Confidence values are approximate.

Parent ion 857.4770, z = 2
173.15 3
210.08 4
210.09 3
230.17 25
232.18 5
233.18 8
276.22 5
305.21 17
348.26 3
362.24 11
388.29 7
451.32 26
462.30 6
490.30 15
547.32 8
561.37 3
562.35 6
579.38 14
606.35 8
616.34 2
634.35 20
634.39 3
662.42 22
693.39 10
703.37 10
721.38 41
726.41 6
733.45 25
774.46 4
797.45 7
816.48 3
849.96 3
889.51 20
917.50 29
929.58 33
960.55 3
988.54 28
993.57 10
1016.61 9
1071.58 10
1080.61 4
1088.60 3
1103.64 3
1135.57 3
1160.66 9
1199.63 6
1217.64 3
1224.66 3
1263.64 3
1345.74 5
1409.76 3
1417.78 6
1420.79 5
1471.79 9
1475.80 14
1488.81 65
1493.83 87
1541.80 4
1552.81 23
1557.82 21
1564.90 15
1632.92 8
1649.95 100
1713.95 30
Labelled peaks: b5 at 721.38, y6-CH4SO at 929.58, p at 1713.95, b7 at 917.50, b8 at 988.54, y1 at 451.32, y4-CH4SO at 733.45, y3-CH4SO at 662.42, a7 at 889.51, b4 at 634.35, intact tag at 305.21, b2 at 490.30, y2 at 579.38, b1 at 362.24, y6 at 993.57, a5 at 693.39, b9-CH4SO at 1071.58, b5-H2O at 703.37, y9-CH4SO at 1160.66, y7-CH4SO at 1016.61, b3 at 547.32, a4 at 606.35, y4 at 797.45, y3 at 726.41, a2 at 462.30, b10-CH4SO at 1199.63, y2-NH3 at 562.35, y7 at 1080.61, b10 at 1263.64, a8 at 960.55, y9 at 1224.66, b9 at 1135.57, y2-H2O at 561.37, y8-CH4SO at 1103.64, b4-H2O at 616.34
Candidates, best first: {"[+304.2071]-GQGSSPVAM[+15.9949]QK[+304.2071]": 0.99}
Modifications: a TMTpro tag on the N-terminus, oxidation on M9 and a TMTpro tag on K11
Molecular formula: C60[13C]14H126N16[15N]4O23S
Calculated monoisotopic mass: 1712.9377 Da
Mass error: +1.0 ppm
Share of listed intensity explained: 51%
Backbone bonds with an ion: 9 of 10
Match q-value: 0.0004
From protein: Vinculin (VCL, P18206)
Species: Homo sapiens
Neutral mass: 1712.939 Da
Residues whose order the peaks leave open: P6-V7

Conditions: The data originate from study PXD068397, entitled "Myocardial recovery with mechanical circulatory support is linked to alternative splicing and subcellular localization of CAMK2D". Sample source (organism): Homo sapiens. The protein sample was treated with trypsin for digestion. Acquired on Q Exactive HF-X. Charge deconvolution was applied to those fragments whose charge was readable.